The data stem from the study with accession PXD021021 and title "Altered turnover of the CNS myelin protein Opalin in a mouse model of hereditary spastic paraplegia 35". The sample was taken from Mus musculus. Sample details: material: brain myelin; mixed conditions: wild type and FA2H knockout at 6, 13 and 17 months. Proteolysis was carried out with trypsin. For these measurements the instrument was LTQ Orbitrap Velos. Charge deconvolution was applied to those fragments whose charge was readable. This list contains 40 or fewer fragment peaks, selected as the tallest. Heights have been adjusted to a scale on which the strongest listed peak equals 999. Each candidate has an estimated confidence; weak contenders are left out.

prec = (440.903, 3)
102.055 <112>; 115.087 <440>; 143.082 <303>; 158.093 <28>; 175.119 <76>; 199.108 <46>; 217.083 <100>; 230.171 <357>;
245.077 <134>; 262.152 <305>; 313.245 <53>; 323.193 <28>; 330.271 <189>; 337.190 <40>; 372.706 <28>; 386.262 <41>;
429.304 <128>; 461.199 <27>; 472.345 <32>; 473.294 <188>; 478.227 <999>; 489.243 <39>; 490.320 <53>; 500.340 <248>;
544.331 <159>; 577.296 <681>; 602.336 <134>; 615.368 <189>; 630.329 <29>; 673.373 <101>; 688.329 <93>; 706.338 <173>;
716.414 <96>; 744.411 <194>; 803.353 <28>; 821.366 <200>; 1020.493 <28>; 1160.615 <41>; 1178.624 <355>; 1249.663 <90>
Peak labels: 175.119 y1+ | 262.152 y2+ | 478.227 y4+ | 577.296 y5+ | 706.338 y6+ | 821.366 y7+ | 1178.624 y8+ | 1249.663 y9+ | 143.082 b2+ | 500.340 b3+ | 615.368 b4+ | 744.411 b5+ | 372.706 b5++ | 158.093 y1-NH3+ | 461.199 y4-NH3+ | 688.329 y6-H2O+ | 803.353 y7-H2O+ | 1160.615 y8-H2O+ | 115.087 a2+ | 472.345 a3+ | 716.414 a5+ | 217.083 internal SE | 245.077 internal DE | 429.304 internal AK[TMT6plex] | 473.294 internal K[TMT6plex]D | 544.331 internal AK[TMT6plex]D | 602.336 internal K[TMT6plex]DE | 673.373 internal AK[TMT6plex]DE | 102.055 immonium E | 230.171 intact tag
Best candidate: AAK[TMT6plex]DEVSESR, high
Modified residues: a TMT 6/10/11-plex tag on K3
Calculated mass: 1319.6884 Da
Share of listed intensity explained: 92%
Backbone bonds with an ion: 8 of 9
Protein's organism: Mus musculus
Residues the ladder does not order: S7-E8